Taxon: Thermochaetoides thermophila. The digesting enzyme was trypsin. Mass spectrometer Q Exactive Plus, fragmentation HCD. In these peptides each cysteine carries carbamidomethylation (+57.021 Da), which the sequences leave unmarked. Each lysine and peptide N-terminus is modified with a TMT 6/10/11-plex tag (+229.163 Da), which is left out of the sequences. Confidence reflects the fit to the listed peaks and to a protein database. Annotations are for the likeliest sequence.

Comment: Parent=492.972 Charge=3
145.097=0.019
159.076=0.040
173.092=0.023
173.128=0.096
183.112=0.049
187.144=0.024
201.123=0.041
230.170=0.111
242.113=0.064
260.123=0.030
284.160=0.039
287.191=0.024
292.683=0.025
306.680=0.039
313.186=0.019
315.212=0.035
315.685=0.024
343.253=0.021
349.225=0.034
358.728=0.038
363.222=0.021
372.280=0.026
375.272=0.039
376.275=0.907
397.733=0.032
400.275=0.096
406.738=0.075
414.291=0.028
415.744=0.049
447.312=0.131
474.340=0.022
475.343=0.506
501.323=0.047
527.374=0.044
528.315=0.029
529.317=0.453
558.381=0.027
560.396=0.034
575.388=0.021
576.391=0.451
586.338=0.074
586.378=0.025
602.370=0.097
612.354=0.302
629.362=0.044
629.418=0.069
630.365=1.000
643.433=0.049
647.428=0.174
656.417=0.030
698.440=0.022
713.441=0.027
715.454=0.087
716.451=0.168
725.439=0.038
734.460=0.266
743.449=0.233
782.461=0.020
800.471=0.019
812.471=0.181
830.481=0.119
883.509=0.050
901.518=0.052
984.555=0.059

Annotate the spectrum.
376.275 (y1 +K) | 475.343 (y2 +V) | 576.391 (y3 +T) | 647.428 (y4 +A) | 734.460 (y5 +S) | 287.191 (b1 +G) | 400.275 (b2 +L) | 529.317 (b3 +E) | 630.365 (b4 +T) | 743.449 (b5 +I) | 830.481 (b6 +S) | 901.518 (b7 +A) | 558.381 (y3-H2O) | 629.418 (y4-H2O) | 315.212 (y4-H2O²⁺) | 716.451 (y5-H2O) | 358.728 (y5-H2O²⁺) | 612.354 (b4-H2O) | 725.439 (b5-H2O) | 812.471 (b6-H2O) | 883.509 (b7-H2O) | 984.555 (b8-H2O) | 372.280 (a2) | 501.323 (a3) | 602.370 (a4) | 715.454 (a5) | 145.097 (internal AT-CO) | 159.076 (internal SA) | 173.092 (internal AT) | 173.128 (internal IS-CO) | 183.112 (internal IS-H2O) | 201.123 (internal IS) | 242.113 (internal SAT-H2O) | 260.123 (internal SAT) | 230.170 (cleaved tag)

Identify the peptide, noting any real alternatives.
GLETISATVK - high

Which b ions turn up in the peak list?
b1, b2, b3, b4, b5, b6 and b7.